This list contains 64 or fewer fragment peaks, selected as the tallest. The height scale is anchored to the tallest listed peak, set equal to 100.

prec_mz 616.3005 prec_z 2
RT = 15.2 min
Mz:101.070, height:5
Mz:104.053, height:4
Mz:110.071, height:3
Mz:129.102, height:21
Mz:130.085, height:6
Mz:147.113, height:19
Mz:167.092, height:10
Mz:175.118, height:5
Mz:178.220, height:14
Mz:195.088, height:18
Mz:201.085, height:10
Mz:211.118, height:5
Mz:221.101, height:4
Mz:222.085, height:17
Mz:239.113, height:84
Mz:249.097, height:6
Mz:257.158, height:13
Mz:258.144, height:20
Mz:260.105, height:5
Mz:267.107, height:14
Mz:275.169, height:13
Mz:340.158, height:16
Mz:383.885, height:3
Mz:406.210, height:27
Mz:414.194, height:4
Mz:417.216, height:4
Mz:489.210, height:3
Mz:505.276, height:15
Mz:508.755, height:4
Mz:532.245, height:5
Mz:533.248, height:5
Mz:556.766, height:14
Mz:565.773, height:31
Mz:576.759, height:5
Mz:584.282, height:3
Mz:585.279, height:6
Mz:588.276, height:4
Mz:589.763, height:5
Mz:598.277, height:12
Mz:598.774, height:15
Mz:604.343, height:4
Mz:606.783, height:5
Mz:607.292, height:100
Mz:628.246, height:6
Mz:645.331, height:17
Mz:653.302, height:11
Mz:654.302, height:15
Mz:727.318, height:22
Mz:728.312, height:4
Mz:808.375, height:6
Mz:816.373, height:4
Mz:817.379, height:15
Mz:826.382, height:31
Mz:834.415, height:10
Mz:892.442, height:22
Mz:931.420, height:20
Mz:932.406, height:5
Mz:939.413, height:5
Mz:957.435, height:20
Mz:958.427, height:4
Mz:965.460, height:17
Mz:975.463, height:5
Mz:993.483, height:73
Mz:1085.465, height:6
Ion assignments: 101.070 is imm Q, 104.053 is imm M, 110.071 is imm H, 129.102 is y1-H2O, 130.085 is y1-NH3, 147.113 is y1, 211.118 is a2, 221.101 is b2-H2O, 239.113 is b2, 257.158 is y2-H2O, 258.144 is y2-NH3, 260.105 is int. MQ, 275.169 is y2, 340.158 is b3, 406.210 is y3, 489.210 is int. TC[Carbamidomethyl]QV, 505.276 is y4, 556.766 is y9-H2O++, 565.773 is y9++, 604.343 is y5, 607.292 is prec-H2O++, 628.246 is b5, 727.318 is b6, 728.312 is b6 iso1, 808.375 is b7-H2O, 826.382 is b7, 892.442 is y7, 939.413 is b8-H2O, 957.435 is b8, 958.427 is b8 iso1, 975.463 is y8-H2O, 993.483 is y8, 1085.465 is b9
Matches:
#1 THTC[Carbamidomethyl]QVVMQK (high)
Mods: carbamidomethylation on C4; Molecular formula: C50H86N16O16S2; Precursor mass error: +1.2 ppm; Matched intensity: 68%; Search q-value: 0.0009

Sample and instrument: Sample details: run type: standard; material: synthetic tryptic peptide pool. Data were collected with HCD fragmentation on Orbitrap Fusion ETD. Material: synthetic peptides.